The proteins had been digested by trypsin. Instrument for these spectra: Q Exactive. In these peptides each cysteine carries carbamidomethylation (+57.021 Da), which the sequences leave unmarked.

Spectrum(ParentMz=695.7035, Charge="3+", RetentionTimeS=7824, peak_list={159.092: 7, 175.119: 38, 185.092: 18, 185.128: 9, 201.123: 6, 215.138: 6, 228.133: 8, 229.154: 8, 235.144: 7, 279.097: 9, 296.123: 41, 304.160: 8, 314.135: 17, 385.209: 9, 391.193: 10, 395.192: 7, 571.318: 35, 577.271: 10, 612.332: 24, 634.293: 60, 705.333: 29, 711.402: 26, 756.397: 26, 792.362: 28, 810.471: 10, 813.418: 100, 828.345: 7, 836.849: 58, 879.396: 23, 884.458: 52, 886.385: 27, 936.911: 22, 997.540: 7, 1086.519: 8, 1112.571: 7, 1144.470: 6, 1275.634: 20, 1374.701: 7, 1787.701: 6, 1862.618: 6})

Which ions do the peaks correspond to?
y2 229.154; y5 571.318; y7 756.397; y8 813.418; y9 884.458; y10 997.540; y11 1112.571; y12 1275.634; y13 1374.701; b2 185.128; b4 385.209; b7 612.332; b8 711.402; b9 810.471; internal-VGA 228.133; internal-YD 279.097

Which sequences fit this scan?
LAAEVGAVVYDLAGGQGERPL
Estimated probability: 0.99

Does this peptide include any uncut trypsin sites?
No site was missed.

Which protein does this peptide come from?
Phosphoacetylglucosamine mutase (MEDL_64208, A0A8S3VCR9), residues 571 to 591.

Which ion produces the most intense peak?
m/z 813.418: y8, the last 8 residues (GGQGERPL), charge 1+.

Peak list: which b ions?
b2, b4, b7, b8 and b9.